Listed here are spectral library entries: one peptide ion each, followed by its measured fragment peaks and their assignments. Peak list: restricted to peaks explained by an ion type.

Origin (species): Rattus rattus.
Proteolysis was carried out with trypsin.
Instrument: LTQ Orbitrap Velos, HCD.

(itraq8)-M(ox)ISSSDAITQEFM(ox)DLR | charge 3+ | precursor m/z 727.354
101.071 (4) "immonium Q"
157.061 (6) "internal-SS-H2O"
158.093 (6) "y1-NH3"
175.071 (5) "internal-SS"
175.119 (28) "y1"
212.103 (5) "internal-TQ-H2O"
230.114 (15) "internal-TQ"
271.177 (7) "y2-NH3"
288.203 (100) "y2"
305.210 (6) "tag ion"
359.153 (6) "internal-TQE"
403.230 (9) "y3"
452.245 (61) "b1"
486.268 (6) "y4-CH4SO"
501.331 (9) "b2-CH4SO"
537.334 (7) "a2"
550.265 (5) "y4"
565.329 (23) "b2"
588.363 (7) "b3-CH4SO"
633.336 (23) "y5-CH4SO"
652.362 (11) "b3"
697.334 (7) "y5"
762.377 (20) "y6-CH4SO"
826.370 (5) "y6"
877.454 (39) "b6-CH4SO"
890.437 (13) "y7-CH4SO"
941.453 (34) "b6"
948.491 (15) "b7-CH4SO"
991.486 (25) "y8-CH4SO"
1012.490 (17) "b7"
Confidence: very high

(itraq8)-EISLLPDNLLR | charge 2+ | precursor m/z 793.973
158.093 (22) "y1-NH3"
175.119 (82) "y1"
271.177 (22) "y2-NH3"
288.203 (11) "y2"
327.130 (100) "internal-PDN"
406.258 (12) "a1"
434.253 (74) "b1"
440.214 (23) "internal-LPDN"
498.305 (14) "y4-NH3"
515.330 (37) "y4"
547.334 (12) "b2"
616.359 (21) "b3-H2O"
634.369 (17) "b3"
Confidence: very high